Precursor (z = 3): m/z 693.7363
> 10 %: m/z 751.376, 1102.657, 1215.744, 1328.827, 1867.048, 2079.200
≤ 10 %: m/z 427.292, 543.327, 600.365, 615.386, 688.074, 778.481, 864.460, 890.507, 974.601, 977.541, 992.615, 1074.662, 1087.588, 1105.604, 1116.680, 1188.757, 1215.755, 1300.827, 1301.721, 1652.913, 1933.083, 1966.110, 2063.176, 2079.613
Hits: {"IVK(+86.04)THLPVQLLPSSFWK": "90%"}
Theoretical neutral mass: 2078.1928 Da
Mass error: -2.8 ppm
Intensity explained: 95%
Bonds covered: 9 of 16
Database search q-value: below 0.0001
Protein match: Sulfotransferase 1 family member D1 (Sult1d1, Q3UZZ6)
Taxon: Mus musculus
Precursor neutral mass: 2078.187 Da
Stretches of unproven order: T4-L6, P7-V8, P12-W16
Peaks accounted for: 427.292 = b3, 751.376 = y6, 778.481 = b6, 864.460 = y7, 974.601 = b8, 977.541 = y8, 1074.662 = a9, 1087.588 = y9-H2O, 1102.657 = b9, 1105.604 = y9, 1215.744 = b10, 1300.827 = a11, 1301.721 = y11, 1328.827 = b11, 1652.913 = y14, 1867.048 = y15, 1933.083 = b16, 1966.110 = y16, 2079.200 = prec

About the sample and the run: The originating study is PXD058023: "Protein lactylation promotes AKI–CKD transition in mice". The sample material stems from Mus musculus. Sample conditions: material: kidney. Digest: trypsin. Instrument: timsTOF Pro. The peak lists were processed by MaxQuant, which moves fragments of known charge to their 1+ m/z.